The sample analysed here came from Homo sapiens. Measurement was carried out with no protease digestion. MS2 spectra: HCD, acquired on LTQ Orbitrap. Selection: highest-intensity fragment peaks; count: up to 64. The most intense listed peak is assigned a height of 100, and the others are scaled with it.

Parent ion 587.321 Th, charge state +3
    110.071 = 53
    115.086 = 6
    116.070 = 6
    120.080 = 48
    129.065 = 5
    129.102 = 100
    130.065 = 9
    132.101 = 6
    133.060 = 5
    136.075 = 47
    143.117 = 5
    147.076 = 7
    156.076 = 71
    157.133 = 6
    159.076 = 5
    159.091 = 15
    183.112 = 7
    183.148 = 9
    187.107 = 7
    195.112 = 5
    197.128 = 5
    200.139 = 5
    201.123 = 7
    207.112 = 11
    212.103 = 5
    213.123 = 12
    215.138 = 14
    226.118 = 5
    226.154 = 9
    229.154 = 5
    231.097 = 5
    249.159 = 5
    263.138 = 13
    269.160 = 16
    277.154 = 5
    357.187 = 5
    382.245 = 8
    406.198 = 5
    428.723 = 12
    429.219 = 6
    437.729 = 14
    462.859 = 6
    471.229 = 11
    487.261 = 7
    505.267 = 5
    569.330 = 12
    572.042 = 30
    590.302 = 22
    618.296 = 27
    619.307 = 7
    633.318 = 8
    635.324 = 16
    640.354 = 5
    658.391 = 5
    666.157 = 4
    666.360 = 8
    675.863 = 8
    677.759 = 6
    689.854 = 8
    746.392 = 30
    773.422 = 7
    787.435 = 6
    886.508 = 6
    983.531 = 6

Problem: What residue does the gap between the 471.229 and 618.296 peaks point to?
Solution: A gap of 147.067 fits phenylalanine (F), residue mass 147.068.

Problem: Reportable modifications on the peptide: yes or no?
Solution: Modifications to report: none.

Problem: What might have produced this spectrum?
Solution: RAENFKQVEYLLIH - 0.99

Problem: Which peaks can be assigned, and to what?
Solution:
| m/z | ion |
|---|---|
| 110.071 | imm H |
| 120.080 | imm F |
| 136.075 | imm Y |
| 156.076 | y(1) |
| 249.159 | internal YL-CO |
| 269.160 | y(2) |
| 277.154 | internal YL |
| 357.187 | b(3) |
| 382.245 | y(3) |
| 406.198 | internal EYL |
| 428.723 | b(7)-H2O++ |
| 429.219 | b(7)-NH3++ |
| 437.729 | b(7)++ |
| 471.229 | b(4) |
| 487.261 | b(8)++ |
| 505.267 | internal VEYL |
| 590.302 | a(5) |
| 618.296 | b(5) |
| 633.318 | b(10)++ |
| 658.391 | y(5) |
| 689.854 | b(11)++ |
| 746.392 | b(6) |
| 787.435 | y(6) |
| 886.508 | y(7) |

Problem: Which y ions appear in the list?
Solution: y1, y2, y3, y5, y6 and y7.

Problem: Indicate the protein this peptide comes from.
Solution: Dipeptidyl peptidase 4 (DPP4, P27487), residues 691 to 704.

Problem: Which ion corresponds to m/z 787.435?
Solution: It is y(6) at m/z 787.435: the last 6 residues (EYLLIH), charge 1+.